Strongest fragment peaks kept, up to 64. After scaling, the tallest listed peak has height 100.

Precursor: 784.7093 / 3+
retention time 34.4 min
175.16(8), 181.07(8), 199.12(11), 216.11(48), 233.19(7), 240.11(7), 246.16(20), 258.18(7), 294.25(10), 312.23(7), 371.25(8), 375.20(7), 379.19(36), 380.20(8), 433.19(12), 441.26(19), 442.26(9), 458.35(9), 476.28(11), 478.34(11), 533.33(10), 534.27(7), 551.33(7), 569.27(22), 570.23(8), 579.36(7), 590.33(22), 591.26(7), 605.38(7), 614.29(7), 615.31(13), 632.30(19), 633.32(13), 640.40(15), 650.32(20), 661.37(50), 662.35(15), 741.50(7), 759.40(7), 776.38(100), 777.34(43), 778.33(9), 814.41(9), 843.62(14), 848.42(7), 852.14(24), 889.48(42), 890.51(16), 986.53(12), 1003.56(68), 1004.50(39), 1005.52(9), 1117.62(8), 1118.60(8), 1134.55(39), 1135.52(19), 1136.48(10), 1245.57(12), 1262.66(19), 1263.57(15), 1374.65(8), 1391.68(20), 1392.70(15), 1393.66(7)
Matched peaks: 175.16 = y1 +R | 246.16 = y2 +A | 375.20 = y3 +E | 476.28 = y4 +T | 590.33 = y5 +N | 661.37 = y6 +A | 776.38 = y7 +D | 889.48 = y8 +I | 1003.56 = y9 +N | 1134.55 = y10 +M | 1262.66 = y11 +Q | 1391.68 = y12 +E | 852.14 = y15++ +PTI | 216.11 = b2 +TN | 379.19 = b3 +Y | 478.34 = b4 +V | 579.36 = b5 +T | 650.32 = b6 +A | 848.42 = b8 +PT | 458.35 = y4-H2O | 759.40 = y7-NH3 | 986.53 = y9-NH3 | 1245.57 = y11-NH3 | 1374.65 = y12-NH3 | 199.12 = b2-NH3 | 551.33 = a5 | 380.20 = b3 isotope | 591.26 = y5 isotope | 662.35 = y6 isotope | 777.34 = y7 isotope | 890.51 = y8 isotope | 1004.50 = y9 isotope | 1135.52 = y10 isotope | 1263.57 = y11 isotope | 1392.70 = y12 isotope
Proposed peptide: TNYVTAPTIEQMNIDANTEAR
Reliability: very strong
Elemental formula: C98H158N28O37S
Calculated mass: 2351.1063 Da
Mass error: -0.1 ppm
Matched intensity: 73%
Neutral mass: 2351.106 Da
Termini: one end was not made by the enzyme
Stretches of unproven order: T1-N2, P7-T8

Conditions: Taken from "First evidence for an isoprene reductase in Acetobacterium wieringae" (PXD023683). Sample details: organism: enrichment culture (Acetobacterium wieringae and Comamonas sp.); material: cells; medium: H2/bicarbonate minimal medium; treatment: no isoprene; time: 10 days. Peptides were produced with trypsin as the protease. The peptide ions were fragmented by HCD; the mass spectrometer was Orbitrap Fusion Lumos. Low-resolution MS/MS; allow 0.5 m/z on fragment masses.